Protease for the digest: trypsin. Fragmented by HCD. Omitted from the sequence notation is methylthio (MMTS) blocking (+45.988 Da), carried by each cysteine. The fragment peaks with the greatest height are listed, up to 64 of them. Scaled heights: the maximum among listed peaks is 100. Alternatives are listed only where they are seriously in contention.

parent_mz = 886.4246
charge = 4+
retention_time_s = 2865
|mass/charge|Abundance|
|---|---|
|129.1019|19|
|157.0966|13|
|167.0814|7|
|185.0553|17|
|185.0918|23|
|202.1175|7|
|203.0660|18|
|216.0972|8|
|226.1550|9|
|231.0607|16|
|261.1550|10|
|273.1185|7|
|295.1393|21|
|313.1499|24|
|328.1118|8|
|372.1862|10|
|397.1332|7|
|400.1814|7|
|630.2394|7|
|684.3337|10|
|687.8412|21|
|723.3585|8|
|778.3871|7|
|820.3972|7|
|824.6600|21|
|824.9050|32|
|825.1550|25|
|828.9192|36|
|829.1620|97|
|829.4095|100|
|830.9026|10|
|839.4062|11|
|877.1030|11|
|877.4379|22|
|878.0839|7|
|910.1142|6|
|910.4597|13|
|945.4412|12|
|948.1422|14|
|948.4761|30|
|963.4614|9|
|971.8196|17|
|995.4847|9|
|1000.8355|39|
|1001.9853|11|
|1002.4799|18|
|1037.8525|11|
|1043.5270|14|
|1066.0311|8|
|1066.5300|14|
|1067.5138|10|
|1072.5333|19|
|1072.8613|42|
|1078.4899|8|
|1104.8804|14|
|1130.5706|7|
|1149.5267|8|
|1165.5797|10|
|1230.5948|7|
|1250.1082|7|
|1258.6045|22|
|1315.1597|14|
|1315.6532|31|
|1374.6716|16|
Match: DDPSQSANVLGEAQKLNDSQAPKADAQQNNFNK, 99%
Precursor mass error: +0.7 ppm
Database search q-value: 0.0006
Order not shown by the fragments: A13-Q14, N17-D18, S19-Q20, P22-K23, A26-F31, N32-K33
Fragment ions: 129.10 -> y(1)-H2O | 203.07 -> a(2) | 231.06 -> b(2) | 261.16 -> y(2) | 273.12 -> int. SAN | 295.14 -> int. PSQ-H2O | 313.15 -> int. PSQ | 328.11 -> b(3) | 372.19 -> int. SANV | 397.13 -> b(4)-H2O | 400.18 -> int. PSQS | 630.24 -> b(6) | 687.84 -> y(12)++ | 723.36 -> y(13)++ | 778.39 -> y(14)-H2O++ | 820.40 -> y(22)+++ | 830.90 -> y(15)++ | 839.41 -> y(23)+++ | 877.10 -> y(24)+++ | 877.44 -> y(24)+++ 13C | 910.11 -> y(25)+++ | 945.44 -> y(17)++ | 948.14 -> y(26)+++ | 948.48 -> y(26)+++ 13C | 963.46 -> y(8) | 971.82 -> y(27)+++ | 1000.84 -> y(28)+++ | 1001.99 -> y(18)++ | 1002.48 -> y(18)++ 13C | 1043.53 -> y(29)+++ | 1066.03 -> y(19)++ | 1066.53 -> y(19)++ 13C | 1072.53 -> y(30)+++ | 1072.86 -> y(30)+++ 13C | 1078.49 -> y(9) | 1104.88 -> y(31)+++ | 1149.53 -> y(10) | 1165.58 -> y(21)++ | 1250.11 -> y(23)-NH3++ | 1258.60 -> y(23)++ | 1315.16 -> y(24)++ | 1315.65 -> y(24)++ 13C | 1374.67 -> y(12)